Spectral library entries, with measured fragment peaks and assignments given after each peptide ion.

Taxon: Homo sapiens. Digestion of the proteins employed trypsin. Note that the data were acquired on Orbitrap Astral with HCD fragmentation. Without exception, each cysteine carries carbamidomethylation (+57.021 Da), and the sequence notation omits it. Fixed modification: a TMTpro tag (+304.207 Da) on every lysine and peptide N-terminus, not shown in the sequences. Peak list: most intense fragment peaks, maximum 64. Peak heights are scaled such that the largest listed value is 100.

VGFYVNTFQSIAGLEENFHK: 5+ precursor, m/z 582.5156
119.049 (6)
120.080 (62) (imm. F)
136.075 (100) (imm. Y)
143.117 (7) (int GL-CO)
171.113 (7) (int GL)
173.128 (6)
198.087 (20) (int NT-H2O)
216.097 (18) (int NT)
221.128 (7)
242.150 (6) (int IAG)
276.133 (8) (int FQ)
294.692 (16) (y2²⁺)
297.154 (6) (int VNT-H2O)
305.214 (11) (tag ion)
315.166 (6) (int VNT)
317.160 (7)
318.145 (7)
345.155 (12) (int NTF-H2O)
346.141 (7)
363.166 (10) (int NTF)
368.225 (7) (y3²⁺)
376.290 (7) (a1)
386.224 (8)
388.286 (8)
404.282 (13) (b1)
416.737 (6) (y4-NH3²⁺)
425.247 (15) (y4²⁺)
435.754 (7)
451.319 (51) (y1)
461.303 (38) (b2)
480.763 (10) (y5-H2O²⁺)
489.768 (15) (y5²⁺)
534.294 (14)
543.302 (15)
545.284 (8) (y6-H2O²⁺)
554.290 (29) (y6²⁺)
580.376 (24) (a3)
588.378 (39) (y2)
593.831 (9)
607.373 (6)
608.372 (84) (b3)
610.832 (13) (y7²⁺)
625.317 (6)
630.834 (7) (y8-NH3²⁺)
639.342 (42) (y8²⁺)
665.854 (9) (y9-H2O²⁺)
666.351 (13) (y9-NH3²⁺)
674.365 (8)
674.860 (61) (y9²⁺)
706.369 (8)
724.376 (7)
731.396 (6) (y10²⁺)
735.444 (13) (y3)
743.439 (12) (a4)
771.435 (67) (b4)
774.921 (15) (y11²⁺)
830.437 (7) (y12-NH3²⁺)
849.491 (6) (y4)
870.504 (23) (b5)
898.406 (7)
970.517 (7)
978.531 (9) (y5)
1017.946 (7)
1118.592 (6)
Reliability: firm, 99%

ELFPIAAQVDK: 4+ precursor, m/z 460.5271
120.080 (86) (imm. F)
180.076 (13)
211.145 (36)
219.115 (11)
232.140 (19)
253.664 (10)
325.184 (10)
325.221 (18)
339.213 (18)
376.253 (10)
392.246 (11)
404.282 (21)
406.265 (11) (a1)
417.718 (11)
425.740 (19)
429.730 (23)
434.255 (28) (b1)
438.268 (26)
447.322 (25)
451.318 (20) (y1)
451.748 (10)
452.323 (23)
452.774 (20)
457.242 (18)
475.320 (41)
484.222 (13)
511.805 (21)
523.357 (14)
524.318 (20)
535.322 (12)
547.343 (15) (b2)
558.288 (10)
566.346 (50) (y2)
573.347 (39) (y8²⁺)
576.325 (10)
585.851 (24)
593.356 (13)
635.352 (11)
638.379 (9) (y9-NH3²⁺)
640.077 (11)
665.414 (14) (y3)
692.966 (39)
694.412 (22) (b3)
700.421 (38)
701.984 (50)
702.360 (27)
718.452 (12)
730.480 (17)
737.652 (54)
768.865 (12)
780.659 (43)
806.472 (12)
810.523 (10)
850.449 (21)
892.529 (12)
900.949 (34)
904.549 (11) (b5)
910.491 (19)
935.569 (24)
975.781 (30)
1046.207 (35)
1052.344 (100)
1135.856 (13)
1146.536 (17)
Reliability: firm, 99%

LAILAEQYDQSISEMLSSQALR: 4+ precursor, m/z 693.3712
120.080 (33)
175.118 (66) (y1)
184.071 (24)
189.090 (39)
195.075 (27)
201.090 (22)
240.097 (27)
279.097 (24)
286.144 (20)
321.184 (34)
330.111 (29)
348.136 (23)
358.215 (30)
377.200 (19)
386.152 (26)
410.176 (45)
418.298 (29) (b1)
423.236 (23)
444.638 (26)
460.150 (46)
479.301 (37)
487.295 (39) (y4)
489.336 (47) (b2)
492.749 (19)
508.316 (27)
514.330 (27)
533.177 (19)
548.367 (23)
574.326 (23) (y5)
602.415 (92) (b3)
606.255 (19)
606.309 (22)
607.326 (20)
617.372 (31)
631.830 (51)
643.236 (25)
651.276 (26)
661.366 (62) (y6)
686.297 (24)
715.503 (71) (b4)
716.252 (19)
717.391 (51)
729.382 (41)
768.914 (25)
774.443 (44) (y7)
786.551 (20) (b5)
789.459 (19)
813.496 (30)
823.290 (19)
828.758 (74)
881.112 (46)
912.922 (38)
924.984 (42)
959.465 (21)
972.910 (25)
1034.529 (22) (y9)
1043.166 (40)
1121.577 (44) (y10)
1122.558 (46)
1191.653 (33)
1298.413 (100)
1431.716 (24) (y13-H2O)
1509.654 (30)
1589.870 (32)
Reliability: firm, 99%